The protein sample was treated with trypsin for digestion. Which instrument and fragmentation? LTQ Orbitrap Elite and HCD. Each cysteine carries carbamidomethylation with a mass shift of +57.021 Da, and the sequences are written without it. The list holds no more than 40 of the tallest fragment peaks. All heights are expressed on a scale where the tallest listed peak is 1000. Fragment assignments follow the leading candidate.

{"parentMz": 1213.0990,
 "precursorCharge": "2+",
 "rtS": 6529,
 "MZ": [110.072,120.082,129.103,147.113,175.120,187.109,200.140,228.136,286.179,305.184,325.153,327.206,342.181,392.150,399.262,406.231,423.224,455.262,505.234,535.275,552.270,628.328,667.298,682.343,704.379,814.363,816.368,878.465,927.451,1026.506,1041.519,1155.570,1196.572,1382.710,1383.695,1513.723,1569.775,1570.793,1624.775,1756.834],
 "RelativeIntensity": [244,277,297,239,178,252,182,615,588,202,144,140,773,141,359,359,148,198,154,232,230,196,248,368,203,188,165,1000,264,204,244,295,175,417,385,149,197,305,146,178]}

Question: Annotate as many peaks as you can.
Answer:
y1	147.11
y3	305.18
y4	406.23
y5	535.28
y6	682.34
y8	878.47
y9	1041.52
y10	1155.57
y13	1382.71
y14	1513.72
b2	228.14
b3	342.18
b4	455.26
y1-H2O	129.10
y15-NH3	1624.78
b3-NH3	325.15
a2	200.14
F immonium	120.08

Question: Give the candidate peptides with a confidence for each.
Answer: LNNITNNQMGGLNYPVFETSAK - 0.99

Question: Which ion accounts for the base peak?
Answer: m/z 878.465 is assigned as y8, that is, the last 8 residues (PVFETSAK), charge 1+.

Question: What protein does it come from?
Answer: Rab family GTPase (YPT72, A0A1D8PHR9), residues 145 to 166.

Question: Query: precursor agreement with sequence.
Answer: Theoretical m/z = 1213.0945, thus error = +3.7 ppm.